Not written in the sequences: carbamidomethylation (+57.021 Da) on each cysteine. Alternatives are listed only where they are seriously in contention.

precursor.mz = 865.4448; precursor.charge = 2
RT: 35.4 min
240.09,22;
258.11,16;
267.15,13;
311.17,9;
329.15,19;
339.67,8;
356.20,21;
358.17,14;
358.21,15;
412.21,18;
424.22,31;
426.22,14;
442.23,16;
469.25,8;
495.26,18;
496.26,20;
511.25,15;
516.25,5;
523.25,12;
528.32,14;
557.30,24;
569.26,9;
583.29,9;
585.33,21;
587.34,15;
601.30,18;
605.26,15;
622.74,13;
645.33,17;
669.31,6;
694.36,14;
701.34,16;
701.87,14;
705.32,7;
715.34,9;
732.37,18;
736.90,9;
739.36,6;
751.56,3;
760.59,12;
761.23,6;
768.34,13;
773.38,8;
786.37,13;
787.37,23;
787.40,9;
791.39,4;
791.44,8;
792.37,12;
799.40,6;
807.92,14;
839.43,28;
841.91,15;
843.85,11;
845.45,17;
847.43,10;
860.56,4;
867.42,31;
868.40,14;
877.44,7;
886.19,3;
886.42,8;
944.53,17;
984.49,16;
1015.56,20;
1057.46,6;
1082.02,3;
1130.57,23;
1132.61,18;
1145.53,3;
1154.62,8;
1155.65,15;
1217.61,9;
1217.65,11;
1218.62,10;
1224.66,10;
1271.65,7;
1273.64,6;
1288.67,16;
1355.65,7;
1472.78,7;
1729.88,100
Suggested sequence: EQALASDAVLM[Oxidation]GAVGGPK [low]; alternatively EQAIASDAVLM[Oxidation]GAVGGPK [low]
Peaks accounted for (first sequence): 1729.88 [p]; 424.22 [b4-H2O]; 867.42 [b9-H2O]; 1130.57 [y12]; 240.09 [b2-H2O]; 585.33 [y7]; 1015.56 [y11]; 329.15 [b3]; 495.26 [b5-H2O]; 732.37 [y8]; 845.45 [y9]; 944.53 [y10]; 1288.67 [y14]; 258.11 [b2]; 442.23 [b4]; 358.21 [y4]; 868.40 [b9-NH3]; 528.32 [y6]; 786.37 [b8]; 1224.66 [y14-CH4SO]; 736.90 [y16++]; 1217.61 [y13]; 715.34 [b7]; 1355.65 [b14-NH3]; 1271.65 [y14-NH3]; 1472.78 [y16]; 1145.53 [b11]

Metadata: organism=Caulobacter vibrioides NA1000. Sample details: strain: NA1000; medium: PYE. The peptides come from proteins digested with trypsin. The measurements were made on timsTOF Pro.